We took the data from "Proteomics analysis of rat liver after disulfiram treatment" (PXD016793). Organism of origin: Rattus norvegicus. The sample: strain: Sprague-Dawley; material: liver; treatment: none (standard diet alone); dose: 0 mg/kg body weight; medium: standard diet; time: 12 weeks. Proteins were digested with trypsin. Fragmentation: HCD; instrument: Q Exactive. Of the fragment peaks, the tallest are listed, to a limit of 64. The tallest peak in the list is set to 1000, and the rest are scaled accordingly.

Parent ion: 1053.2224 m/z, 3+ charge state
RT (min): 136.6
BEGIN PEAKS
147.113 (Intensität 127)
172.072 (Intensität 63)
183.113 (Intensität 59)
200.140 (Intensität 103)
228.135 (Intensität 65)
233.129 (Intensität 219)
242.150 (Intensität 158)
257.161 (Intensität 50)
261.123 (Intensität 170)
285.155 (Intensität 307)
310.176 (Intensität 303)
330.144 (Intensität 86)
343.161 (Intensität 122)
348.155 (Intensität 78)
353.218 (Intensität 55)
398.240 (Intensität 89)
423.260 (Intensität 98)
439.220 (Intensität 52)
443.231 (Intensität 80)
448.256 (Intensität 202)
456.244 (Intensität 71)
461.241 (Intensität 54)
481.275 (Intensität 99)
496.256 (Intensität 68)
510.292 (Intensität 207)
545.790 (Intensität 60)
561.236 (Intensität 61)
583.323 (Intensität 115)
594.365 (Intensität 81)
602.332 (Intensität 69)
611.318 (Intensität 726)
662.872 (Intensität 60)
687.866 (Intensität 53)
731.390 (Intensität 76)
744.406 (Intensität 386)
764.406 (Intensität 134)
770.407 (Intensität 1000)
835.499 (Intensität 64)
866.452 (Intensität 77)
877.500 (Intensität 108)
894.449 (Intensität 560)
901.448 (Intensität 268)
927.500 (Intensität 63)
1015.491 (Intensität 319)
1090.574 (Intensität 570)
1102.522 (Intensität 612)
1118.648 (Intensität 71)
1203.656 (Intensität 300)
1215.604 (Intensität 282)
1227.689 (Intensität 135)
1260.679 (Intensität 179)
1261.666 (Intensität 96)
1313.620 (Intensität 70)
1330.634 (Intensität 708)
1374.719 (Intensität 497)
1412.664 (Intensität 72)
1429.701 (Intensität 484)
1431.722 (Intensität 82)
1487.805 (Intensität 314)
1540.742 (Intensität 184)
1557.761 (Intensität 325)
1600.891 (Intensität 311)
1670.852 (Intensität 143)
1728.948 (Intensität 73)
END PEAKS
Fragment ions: {"147.113": "y1+", "172.072": "internal GN", "200.140": "internal NL-CO", "228.135": "internal NL", "233.129": "a2+", "242.150": "internal LQ", "261.123": "b2+", "285.155": "internal LGN", "310.176": "y2+", "330.144": "internal PYS-H2O", "343.161": "internal QVD", "348.155": "internal PYS", "398.240": "internal LGNL", "423.260": "y3+", "448.256": "internal PPGPV", "456.244": "internal LQVD", "461.241": "internal PYSL", "481.275": "internal PVLGN", "510.292": "y4+", "583.323": "a6+", "594.365": "internal PVLGNL", "611.318": "b6+", "770.407": "y6+", "866.452": "a8+", "894.449": "b8+", "901.448": "y7+", "1015.491": "y8+", "1090.574": "b10+", "1102.522": "y9+", "1203.656": "b11+", "1215.604": "y10+", "1260.679": "b12+", "1330.634": "y11+", "1374.719": "b13+", "1412.664": "y12-NH3+", "1429.701": "y12+", "1487.805": "b14+", "1540.742": "y13-NH3+", "1557.761": "y13+", "1600.891": "b15+", "1670.852": "y14+", "1728.948": "b16+"}
Hits:
- YPPGPVPWPVLGNLLQVDLSNMPYSLYK, 0.55
- PYPGPVPWPVLGNLLQVDLSNMPYSLYK, 0.45